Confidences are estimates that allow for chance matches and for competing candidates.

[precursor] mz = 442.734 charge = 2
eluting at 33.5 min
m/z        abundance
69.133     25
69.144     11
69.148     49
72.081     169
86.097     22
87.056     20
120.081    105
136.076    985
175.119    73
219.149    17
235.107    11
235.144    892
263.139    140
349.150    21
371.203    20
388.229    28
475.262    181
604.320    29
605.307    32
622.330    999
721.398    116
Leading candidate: YVFSNVR (confidence 99%)
PTMs: none | Theoretical neutral mass: 883.4552 Da | Intensity explained: 97% | Cleavages seen: 5 of 6 | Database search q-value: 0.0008 | Source protein: Outer membrane protein assembly factor BamA (bamA, A1B971) | Observed mass: 883.453 Da | Specificity: one end was not made by the enzyme
Labelled peaks:
  175.119 y1
  388.229 y3
  475.262 y4
  622.330 y5
  721.398 y6
  263.139 b2
  371.203 y3-NH3
  604.320 y5-H2O
  605.307 y5-NH3
  235.144 a2
  235.107 internal-FS
  349.150 internal-FSN
  72.081 imm V
  87.056 imm N
  120.081 imm F
  136.076 imm Y

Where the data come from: Organism(s): Paracoccus denitrificans SD1. Experimental condition: material: cells. Proteins were digested with trypsin. The instrument was Orbitrap Exploris 480, and the fragmentation method was HCD.